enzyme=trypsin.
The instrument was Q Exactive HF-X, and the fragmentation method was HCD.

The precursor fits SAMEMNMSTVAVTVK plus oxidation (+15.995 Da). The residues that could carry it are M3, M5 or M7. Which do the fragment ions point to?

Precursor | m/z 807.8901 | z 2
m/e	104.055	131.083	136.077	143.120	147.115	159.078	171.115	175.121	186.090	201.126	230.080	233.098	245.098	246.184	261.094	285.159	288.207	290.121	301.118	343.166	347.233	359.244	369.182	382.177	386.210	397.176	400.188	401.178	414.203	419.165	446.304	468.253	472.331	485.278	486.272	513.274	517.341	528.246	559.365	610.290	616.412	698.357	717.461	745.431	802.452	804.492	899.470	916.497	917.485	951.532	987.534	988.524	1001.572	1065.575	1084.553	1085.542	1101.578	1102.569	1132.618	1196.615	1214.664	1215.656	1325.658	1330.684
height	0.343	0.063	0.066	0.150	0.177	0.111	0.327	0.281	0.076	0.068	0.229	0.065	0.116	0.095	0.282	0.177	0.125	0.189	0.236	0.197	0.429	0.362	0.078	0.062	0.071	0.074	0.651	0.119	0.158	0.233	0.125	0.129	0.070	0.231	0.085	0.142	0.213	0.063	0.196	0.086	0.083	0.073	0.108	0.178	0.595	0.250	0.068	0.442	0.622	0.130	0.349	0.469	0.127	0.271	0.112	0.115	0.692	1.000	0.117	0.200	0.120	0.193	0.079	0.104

What is seen for y9 at 951.532 and y10 at 1065.575 fits M7 and does not fit M5. ion(s): b4 at 419.165, y10 at 1065.575 and y11 at 1196.615 | fits: M7 | does not fit: M3. M7 is the site: SAMEMNM[Oxidation]STVAVTVK.

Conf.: almost certain, 99%
Fragment matches: 147.115 is y1, 246.184 is y2, 347.233 is y3, 446.304 is y4, 517.341 is y5, 616.412 is y6, 717.461 is y7, 804.492 is y8, 951.532 is y9, 1065.575 is y10, 1196.615 is y11, 1325.658 is y12, 159.078 is b2, 290.121 is b3, 419.165 is b4, 1001.572 is y10-CH4SO, 1132.618 is y11-CH4SO, 131.083 is a2, 104.055 is imm(M)